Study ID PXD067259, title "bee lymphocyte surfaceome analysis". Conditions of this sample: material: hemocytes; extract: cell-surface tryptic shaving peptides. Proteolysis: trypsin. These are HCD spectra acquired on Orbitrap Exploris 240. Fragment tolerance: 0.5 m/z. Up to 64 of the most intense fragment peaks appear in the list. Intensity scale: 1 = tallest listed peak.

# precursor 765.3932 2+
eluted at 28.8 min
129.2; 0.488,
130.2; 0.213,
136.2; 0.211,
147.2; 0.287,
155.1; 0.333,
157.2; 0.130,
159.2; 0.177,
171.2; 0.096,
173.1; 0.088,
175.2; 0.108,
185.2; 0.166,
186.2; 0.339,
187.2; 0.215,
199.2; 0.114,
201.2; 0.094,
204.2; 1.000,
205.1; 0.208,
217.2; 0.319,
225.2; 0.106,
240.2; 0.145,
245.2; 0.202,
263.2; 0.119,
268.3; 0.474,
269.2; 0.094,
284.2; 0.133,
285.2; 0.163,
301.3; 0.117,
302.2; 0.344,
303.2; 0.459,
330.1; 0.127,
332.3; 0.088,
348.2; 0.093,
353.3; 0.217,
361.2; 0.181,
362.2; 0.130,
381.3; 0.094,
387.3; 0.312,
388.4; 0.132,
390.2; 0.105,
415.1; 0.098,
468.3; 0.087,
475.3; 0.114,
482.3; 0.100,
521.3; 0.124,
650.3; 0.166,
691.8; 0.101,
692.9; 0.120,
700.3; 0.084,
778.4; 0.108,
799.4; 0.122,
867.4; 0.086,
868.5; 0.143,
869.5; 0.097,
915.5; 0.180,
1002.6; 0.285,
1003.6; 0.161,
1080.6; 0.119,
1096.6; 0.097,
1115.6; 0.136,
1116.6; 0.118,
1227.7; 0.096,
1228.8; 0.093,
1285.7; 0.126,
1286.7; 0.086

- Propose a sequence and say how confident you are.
  FPGLLSHQESMVGK
Assignment confidence: secure, 99%

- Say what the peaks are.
  147.2 [y1]; 204.2 [y2]; 303.2 [y3]; 521.3 [y5]; 650.3 [y6]; 778.4 [y7]; 915.5 [y8]; 1002.6 [y9]; 1115.6 [y10]; 1285.7 [y12]; 245.2 [b2]; 302.2 [b3]; 1096.6 [b10]; 1227.7 [b11]; 129.2 [y1-H2O]; 186.2 [y2-H2O]; 284.2 [b3-H2O]; 217.2 [a2]; 387.3 [a4]; 285.2 [y3-H2O or b3-NH3]; 1003.6 [y9 isotope]; 1116.6 [y10 isotope]; 1286.7 [y12 isotope]